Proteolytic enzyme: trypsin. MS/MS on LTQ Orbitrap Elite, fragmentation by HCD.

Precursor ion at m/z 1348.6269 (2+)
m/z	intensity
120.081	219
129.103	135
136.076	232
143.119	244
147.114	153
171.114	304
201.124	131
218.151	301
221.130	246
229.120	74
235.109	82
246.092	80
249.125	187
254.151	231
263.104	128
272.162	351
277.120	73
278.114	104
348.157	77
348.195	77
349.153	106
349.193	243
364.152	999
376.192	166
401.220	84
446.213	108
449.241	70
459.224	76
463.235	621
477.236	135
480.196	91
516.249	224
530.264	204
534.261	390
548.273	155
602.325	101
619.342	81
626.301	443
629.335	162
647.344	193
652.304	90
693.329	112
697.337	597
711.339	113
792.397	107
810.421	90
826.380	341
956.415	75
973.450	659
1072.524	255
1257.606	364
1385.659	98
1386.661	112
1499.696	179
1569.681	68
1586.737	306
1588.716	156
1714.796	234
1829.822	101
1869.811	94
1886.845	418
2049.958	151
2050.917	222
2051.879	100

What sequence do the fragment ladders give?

Precursor: m/z 1348.6269; charge: 2+; neutral mass: 2695.239 Da.

y series, read from the C-terminus, beginning at water plus a proton (19.018):
y1 147.114: +128.096 = K
y2 218.151: +71.037 = A
y3 349.193: +131.042 = M
y4 463.235: +114.042 = N
y5 626.301: +163.066 = Y
y6 697.337: +71.036 = A
y7 826.380: +129.043 = E
y8 973.450: +147.070 = F
y9 1072.524: +99.074 = V
y11 1257.606: +185.082 = maybe A + N, or G + Q; order not shown
y12 1385.659: +128.053 = Q
y13 1499.696: +114.037 = N
y14 1586.737: +87.041 = S
y? 1714.796: +128.059 = maybe Q, or A + G; order not shown
y? 1829.822: +115.026 = D
y? 1886.845: +57.023 = G
Last y -> MH+ (whole peptide): 809.40 = an unassigned stretch

b ladder as read from the N-terminus, with a proton (1.007) as the base:
b2 171.114: +170.107 = maybe A + V, or G + L/I; order not shown
b3 272.162: +101.048 = T
b5 534.261: +262.099 = maybe D + F, or M + M; order not shown
b6 647.344: +113.083 = L/I

The complement of y 1886.845 lies 163.06 from b 647.344: Y

That gives <170.107>T<262.099>LYGD<128.059>SNQ<185.082>VFEAYNMAK; these steps do not settle the rest. Read L as L or I.

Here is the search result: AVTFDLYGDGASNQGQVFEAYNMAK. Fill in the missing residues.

The gap of 170.107 is AV, calculated 170.106.
The gap of 262.099 is FD, calculated 262.095.
The gap of 128.059 is GA, calculated 128.059.
The gap of 185.082 is GQ, calculated 185.080.
The whole peptide comes to 2695.222 Da, against 2695.239 measured.

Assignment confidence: 99%
Identified fragments: 147.114 [y1], 218.151 [y2], 349.193 [y3], 463.235 [y4], 626.301 [y5], 697.337 [y6], 826.380 [y7], 973.450 [y8], 1072.524 [y9], 1257.606 [y11], 1385.659 [y12], 693.329 [y12++], 1499.696 [y13], 1586.737 [y14], 1714.796 [y16], 1829.822 [y17], 1886.845 [y18], 171.114 [b2], 272.162 [b3], 534.261 [b5], 647.344 [b6], 129.103 [y1-H2O], 201.124 [y2-NH3], 446.213 [y4-NH3], 956.415 [y8-NH3], 1869.811 [y18-NH3], 254.151 [b3-H2O], 401.220 [b4-H2O], 516.249 [b5-H2O], 629.335 [b6-H2O], 792.397 [b7-H2O], 143.119 [a2], 221.130 [TF-CO internal], 229.120 [DL internal], 235.109 [AY internal], 246.092 [NM internal], 249.125 [TF internal], 263.104 [FD internal], 277.120 [FE internal], 278.114 [YN internal], 348.157 [FEA internal], 348.195 [VTF internal], 349.153 [AYN internal], 364.152 [TFD internal], 376.192 [FDL internal], 477.236 [TFDL internal], 480.196 [AYNM internal], 120.081 [imm. F], 136.076 [imm. Y], 1386.661 [y12 isotope]